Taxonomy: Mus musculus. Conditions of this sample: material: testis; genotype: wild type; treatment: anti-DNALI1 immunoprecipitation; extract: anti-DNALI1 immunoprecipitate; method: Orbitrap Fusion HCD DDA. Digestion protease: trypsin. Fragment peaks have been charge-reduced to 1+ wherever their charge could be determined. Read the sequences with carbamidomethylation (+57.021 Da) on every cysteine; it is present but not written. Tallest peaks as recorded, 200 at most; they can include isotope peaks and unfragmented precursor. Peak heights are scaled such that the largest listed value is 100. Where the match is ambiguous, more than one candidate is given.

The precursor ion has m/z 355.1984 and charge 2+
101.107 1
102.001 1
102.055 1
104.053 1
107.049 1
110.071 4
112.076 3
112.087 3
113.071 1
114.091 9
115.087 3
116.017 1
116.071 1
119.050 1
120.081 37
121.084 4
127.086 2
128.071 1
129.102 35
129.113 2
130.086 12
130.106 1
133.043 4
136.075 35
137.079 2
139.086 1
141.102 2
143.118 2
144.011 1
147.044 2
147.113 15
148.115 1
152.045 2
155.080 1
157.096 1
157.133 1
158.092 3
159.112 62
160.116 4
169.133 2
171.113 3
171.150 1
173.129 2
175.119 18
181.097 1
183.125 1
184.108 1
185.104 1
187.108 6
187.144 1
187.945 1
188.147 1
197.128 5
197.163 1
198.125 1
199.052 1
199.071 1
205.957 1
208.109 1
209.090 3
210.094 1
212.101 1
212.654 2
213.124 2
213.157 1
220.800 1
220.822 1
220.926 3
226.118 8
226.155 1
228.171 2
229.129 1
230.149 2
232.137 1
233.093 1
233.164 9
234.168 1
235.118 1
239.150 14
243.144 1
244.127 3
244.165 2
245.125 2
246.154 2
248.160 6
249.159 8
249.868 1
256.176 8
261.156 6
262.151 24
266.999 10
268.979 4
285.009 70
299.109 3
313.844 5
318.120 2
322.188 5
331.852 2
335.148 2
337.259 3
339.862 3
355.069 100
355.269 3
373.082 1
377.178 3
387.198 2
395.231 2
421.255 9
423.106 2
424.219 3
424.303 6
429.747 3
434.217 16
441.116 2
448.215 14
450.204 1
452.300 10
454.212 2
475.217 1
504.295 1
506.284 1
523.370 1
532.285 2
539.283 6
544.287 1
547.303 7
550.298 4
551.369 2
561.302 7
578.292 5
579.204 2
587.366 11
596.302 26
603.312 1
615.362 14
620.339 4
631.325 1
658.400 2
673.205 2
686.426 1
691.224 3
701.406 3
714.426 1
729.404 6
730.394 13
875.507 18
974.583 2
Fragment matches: y1 147.11; y2 248.16; y3 395.23; y5 539.28; y6 596.30; b2 171.11; y1-H2O 129.10; y1-NH3 130.09; y6-H2O 578.29; a2 143.12; a3 230.15; imm. K 101.11; imm. F 120.08; imm. F+i 121.08; y1-H2O+i 130.11; y1+i 148.12
ID: LGSGFTK
How sure: almost certain, 98%
Other candidates: none found
Mods: none | Formula: C32H52N8O10 | Matched intensity: 18% | Protein: Ly6/PLAUR domain containing 11 (Lypd11, A0A0U1RNJ8) | Observed mass: 708.382 Da | Order taken from the database: S3-G4